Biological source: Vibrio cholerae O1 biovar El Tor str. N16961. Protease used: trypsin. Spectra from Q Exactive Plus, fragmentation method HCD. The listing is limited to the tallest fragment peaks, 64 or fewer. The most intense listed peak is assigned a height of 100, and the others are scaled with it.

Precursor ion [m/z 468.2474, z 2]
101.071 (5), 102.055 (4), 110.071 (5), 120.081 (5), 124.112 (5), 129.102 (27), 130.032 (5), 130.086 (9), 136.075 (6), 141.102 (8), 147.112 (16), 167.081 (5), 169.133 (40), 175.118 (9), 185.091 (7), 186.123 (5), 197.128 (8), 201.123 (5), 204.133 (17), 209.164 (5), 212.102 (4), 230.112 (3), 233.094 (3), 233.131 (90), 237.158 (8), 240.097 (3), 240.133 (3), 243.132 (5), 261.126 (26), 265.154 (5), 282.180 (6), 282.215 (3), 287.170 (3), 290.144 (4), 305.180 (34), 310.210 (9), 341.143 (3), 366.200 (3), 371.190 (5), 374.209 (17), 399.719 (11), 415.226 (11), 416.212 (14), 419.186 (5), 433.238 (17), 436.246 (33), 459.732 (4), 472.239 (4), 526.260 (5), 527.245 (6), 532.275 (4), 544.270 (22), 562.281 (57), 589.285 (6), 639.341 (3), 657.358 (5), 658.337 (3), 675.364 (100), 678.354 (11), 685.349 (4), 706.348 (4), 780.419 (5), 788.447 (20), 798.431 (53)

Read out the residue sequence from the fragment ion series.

The 2+ precursor at m/z 468.2474 corresponds to a neutral mass of 934.480 Da.

From a start of water plus a proton (19.018), the y ions read from the C-terminal end:
y1 147.112: +128.094 = K
y2 204.133: +57.021 = G
y3 305.180: +101.047 = T
y4 433.238: +128.058 = Q
y5 562.281: +129.043 = E
y6 675.364: +113.083 = L/I
y7 788.447: +113.083 = L/I
Gap from the last y ion to MH+: 147.04 = M(+15.99)

b series, read from the N-terminus, beginning at a proton (1.007):
b2 261.126: +260.119 = a gap, perhaps L/I + M(+15.99), or P + Y
b3 374.209: +113.083 = L/I

The peptide assignment is M(ox)LLEQTGK, for which the calculated mass is 934.479 Da. Telling L from I takes more than these masses.

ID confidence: almost certain, 99%
Fragment annotation: 147.112 -> y1 +K; 204.133 -> y2 +G; 305.180 -> y3 +T; 433.238 -> y4 +Q; 562.281 -> y5 +E; 675.364 -> y6 +L; 788.447 -> y7 +L; 261.126 -> b2 +M(ox)L; 374.209 -> b3 +L; 129.102 -> y1-H2O; 130.086 -> y1-NH3; 186.123 -> y2-H2O; 287.170 -> y3-H2O; 415.226 -> y4-H2O; 416.212 -> y4-NH3; 544.270 -> y5-H2O; 657.358 -> y6-H2O; 658.337 -> y6-NH3; 197.128 -> b2-CH4SO; 310.210 -> b3-CH4SO; 233.131 -> a2; 436.246 -> parent-CH4SO^2+; 459.732 -> parent-NH3^2+; 212.102 -> internal QT-H2O; 230.112 -> internal QT; 243.132 -> internal LE; 371.190 -> internal LEQ; 472.239 -> internal LEQT; 101.071 -> imm Q; 102.055 -> imm E